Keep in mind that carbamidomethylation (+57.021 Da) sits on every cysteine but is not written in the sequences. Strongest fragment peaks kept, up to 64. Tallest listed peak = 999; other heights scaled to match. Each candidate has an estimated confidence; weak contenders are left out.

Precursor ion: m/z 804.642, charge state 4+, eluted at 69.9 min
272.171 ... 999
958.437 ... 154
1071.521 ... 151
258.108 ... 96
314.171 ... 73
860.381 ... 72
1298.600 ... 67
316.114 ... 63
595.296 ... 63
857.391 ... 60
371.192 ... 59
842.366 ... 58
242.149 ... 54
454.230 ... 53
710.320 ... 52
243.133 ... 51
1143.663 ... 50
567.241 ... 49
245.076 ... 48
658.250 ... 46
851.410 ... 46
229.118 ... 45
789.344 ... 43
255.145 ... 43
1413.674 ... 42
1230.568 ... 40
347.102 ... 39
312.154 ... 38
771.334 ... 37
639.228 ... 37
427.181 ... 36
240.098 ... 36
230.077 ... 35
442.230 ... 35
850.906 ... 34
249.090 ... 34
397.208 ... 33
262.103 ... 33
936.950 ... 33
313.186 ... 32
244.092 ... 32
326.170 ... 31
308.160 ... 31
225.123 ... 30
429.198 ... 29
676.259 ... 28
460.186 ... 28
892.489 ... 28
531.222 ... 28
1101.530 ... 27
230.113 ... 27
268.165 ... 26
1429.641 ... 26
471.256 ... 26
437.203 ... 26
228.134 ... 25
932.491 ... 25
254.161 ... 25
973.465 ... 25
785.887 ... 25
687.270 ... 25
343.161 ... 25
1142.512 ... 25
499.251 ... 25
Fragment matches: 272.171: y2, 595.296: y5, 710.320: y6, 857.391: y7, 429.198: y7^2, 958.437: y8, 1071.521: y9, 1413.674: y12, 850.906: y15^2, 936.950: y17^2, 676.259: b6, 789.344: b7, 860.381: b8, 973.465: b9, 1101.530: b10, 1230.568: b11, 254.161: y2-H2O, 255.145: y2-NH3, 312.154: b3-H2O, 427.181: b4-H2O, 658.250: b6-H2O, 771.334: b7-H2O, 842.366: b8-H2O, 225.123: internal EL-H2O, 228.134: internal NI, 229.118: internal LD, 230.077: internal DN, 230.113: internal QE-CO, 240.098: internal QE-H2O, 242.149: internal LQ, 243.133: internal EL, 258.108: internal QE, 313.186: internal ALQ, 343.161: internal DNI, 347.102: internal DCA, 371.192: internal LQE, 442.230: internal ALQE, 460.186: internal LDCA, 851.410: y15^2 M+1
Peptide: ESLDCALALQELTAMGVDNIITFDAHDPR, probability 98%
Modifications: only the fixed ones; Formula: C137H219N37O48S2; Calculated mass: 3214.5275 Da; Protein: ribose-phosphate diphosphokinase (prs, C7G8B8); Order not shown by the fragments: E1-A6, T13-A14, M15-V17, D18-I20, A25-D27, P28-R29

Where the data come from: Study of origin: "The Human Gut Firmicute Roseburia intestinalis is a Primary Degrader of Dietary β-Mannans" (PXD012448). The biological source of the sample is Roseburia intestinalis L1-82. Sample details: strain: L1-82; genome: PRJNA30005; medium: YCFA with 0.5% glucose; time: mid-exponential phase. The protease used was trypsin. Fragmentation by HCD; spectra measured on Q Exactive.